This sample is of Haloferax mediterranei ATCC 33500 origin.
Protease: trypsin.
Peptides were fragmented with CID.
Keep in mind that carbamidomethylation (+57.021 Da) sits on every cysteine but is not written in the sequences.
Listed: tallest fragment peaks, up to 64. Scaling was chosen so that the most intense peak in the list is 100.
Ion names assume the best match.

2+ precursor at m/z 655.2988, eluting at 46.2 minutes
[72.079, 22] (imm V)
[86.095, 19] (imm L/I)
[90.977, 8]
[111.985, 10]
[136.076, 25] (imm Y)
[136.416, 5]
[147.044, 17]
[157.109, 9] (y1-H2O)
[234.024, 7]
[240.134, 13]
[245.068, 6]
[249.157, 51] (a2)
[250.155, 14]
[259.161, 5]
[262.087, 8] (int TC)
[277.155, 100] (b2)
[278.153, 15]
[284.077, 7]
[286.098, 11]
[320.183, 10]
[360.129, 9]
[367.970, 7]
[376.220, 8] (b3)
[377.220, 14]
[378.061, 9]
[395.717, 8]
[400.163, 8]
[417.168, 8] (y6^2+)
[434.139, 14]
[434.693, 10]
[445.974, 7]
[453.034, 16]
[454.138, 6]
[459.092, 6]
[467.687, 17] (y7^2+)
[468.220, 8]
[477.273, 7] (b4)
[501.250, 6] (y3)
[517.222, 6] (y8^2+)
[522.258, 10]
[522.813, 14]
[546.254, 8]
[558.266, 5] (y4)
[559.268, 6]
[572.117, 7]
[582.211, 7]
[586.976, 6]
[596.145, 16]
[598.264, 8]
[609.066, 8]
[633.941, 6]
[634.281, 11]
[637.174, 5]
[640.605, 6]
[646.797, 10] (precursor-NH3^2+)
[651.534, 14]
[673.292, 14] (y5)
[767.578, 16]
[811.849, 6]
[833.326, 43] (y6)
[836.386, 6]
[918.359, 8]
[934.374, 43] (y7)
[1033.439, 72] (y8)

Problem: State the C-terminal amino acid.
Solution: R = arginine.

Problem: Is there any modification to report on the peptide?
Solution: No modification to report.

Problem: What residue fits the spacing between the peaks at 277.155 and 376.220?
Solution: Subtraction gives 99.065, which matches the residue mass of valine (V) (99.068).

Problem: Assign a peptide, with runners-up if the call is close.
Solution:
- YLVTCDGYYR (prob. 99%)

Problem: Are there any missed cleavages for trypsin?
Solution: Count: 0.

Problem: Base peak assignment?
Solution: What appears at m/z 277.155 is b2, namely the first 2 residues (YL), charge 1+.